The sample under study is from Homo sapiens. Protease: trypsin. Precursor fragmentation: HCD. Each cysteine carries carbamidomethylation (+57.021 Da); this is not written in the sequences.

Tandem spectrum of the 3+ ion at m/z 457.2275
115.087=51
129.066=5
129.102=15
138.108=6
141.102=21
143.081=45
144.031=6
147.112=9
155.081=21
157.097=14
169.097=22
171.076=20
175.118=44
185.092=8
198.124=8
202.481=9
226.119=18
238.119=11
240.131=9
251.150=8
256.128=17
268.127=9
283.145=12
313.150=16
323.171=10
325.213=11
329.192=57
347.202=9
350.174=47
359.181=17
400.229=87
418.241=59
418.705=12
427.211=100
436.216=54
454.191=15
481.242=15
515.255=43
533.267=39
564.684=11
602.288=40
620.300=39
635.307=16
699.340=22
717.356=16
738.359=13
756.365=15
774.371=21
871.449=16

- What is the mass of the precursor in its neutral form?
  The calculation (m/z − 1.00728) × 3 returns 1368.661 Da.

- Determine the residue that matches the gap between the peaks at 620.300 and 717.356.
  Observed 97.056, residue mass 97.053, matched to proline (P).

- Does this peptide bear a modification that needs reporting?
  None.

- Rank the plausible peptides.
  AATSPAPGPSDATAR - very strong

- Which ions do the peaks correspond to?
  427.21 y9-H2O++, 400.23 y4-H2O, 418.24 y4, 329.19 y3-H2O, 436.22 y9++, 115.09 a2, 350.17 y7-H2O++, 143.08 b2, 175.12 y1, 515.26 y5-H2O, 602.29 y6-H2O, 533.27 y5, 620.30 y6, 169.10 PA internal, 699.34 y7-H2O, 155.08 PG internal, 774.37 y8, 141.10 PA-CO internal, 226.12 b3-H2O, 359.18 y7++, 256.13 SPA internal, 635.31 b8-H2O, 717.36 y7, 313.15 b4-H2O, 756.37 y8-H2O, 454.19 PGPSD internal, 481.24 b6-H2O, 157.10 SP-CO internal, 238.12 SPA-H2O internal, 323.17 PAPG internal, 347.20 y3, 185.09 SP internal

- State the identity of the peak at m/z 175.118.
  Ion y1 is the peak at m/z 175.118: the last residue (R), charge 1+.

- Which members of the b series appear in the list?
  b2.

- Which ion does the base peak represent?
  m/z 427.211 is labelled y9-H2O++, which refers to the last 9 residues (PGPSDATAR), charge 2+ after loss of water.

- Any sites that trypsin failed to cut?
  None present.